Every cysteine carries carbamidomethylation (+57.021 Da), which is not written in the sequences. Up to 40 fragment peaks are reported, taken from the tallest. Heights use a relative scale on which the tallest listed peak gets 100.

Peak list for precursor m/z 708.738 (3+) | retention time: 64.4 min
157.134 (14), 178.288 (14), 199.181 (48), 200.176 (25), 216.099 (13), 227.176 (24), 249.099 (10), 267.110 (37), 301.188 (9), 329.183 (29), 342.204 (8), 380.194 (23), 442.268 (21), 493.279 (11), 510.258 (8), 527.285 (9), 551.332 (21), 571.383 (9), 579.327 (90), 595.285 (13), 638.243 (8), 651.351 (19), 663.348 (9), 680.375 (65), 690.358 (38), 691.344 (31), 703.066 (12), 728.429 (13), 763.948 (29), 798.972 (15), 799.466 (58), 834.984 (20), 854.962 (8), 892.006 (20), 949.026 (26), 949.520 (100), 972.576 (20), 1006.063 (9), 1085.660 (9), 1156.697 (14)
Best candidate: LLDNAAADLAAISGQ[+0.9840]KPLITK (fairly high)
Modified residues: deamidation on Q15; Intensity explained: 48%; Bonds covered: 11 of 20; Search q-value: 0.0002; Source protein: Large ribosomal subunit protein uL5 (rplE, P62401); Neutral mass: 2123.192 Da; Order taken from the database: D8-A10, S13-K16, P17-K21
Labelled peaks: 199.181 (a2); 227.176 (b2); 329.183 (internal-AISG); 342.204 (b3); 510.258 (b5-NH3); 527.285 (b5); 571.383 (y5); 651.351 (b7-H2O); 703.066 (precursor-NH3³⁺); 728.429 (y14²⁺); 763.948 (y15²⁺); 799.466 (y16²⁺); 834.984 (y17²⁺); 892.006 (y18²⁺); 949.520 (y19²⁺); 972.576 (y9); 1006.063 (y20²⁺); 1085.660 (y10); 1156.697 (y11)

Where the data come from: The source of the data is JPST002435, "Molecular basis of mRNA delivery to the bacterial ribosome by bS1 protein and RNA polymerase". This one is from Escherichia coli. Sample details: fraction: peptide SEC fraction 7. Proteins were digested with trypsin. MS2 spectra: HCD, acquired on Orbitrap Fusion Lumos.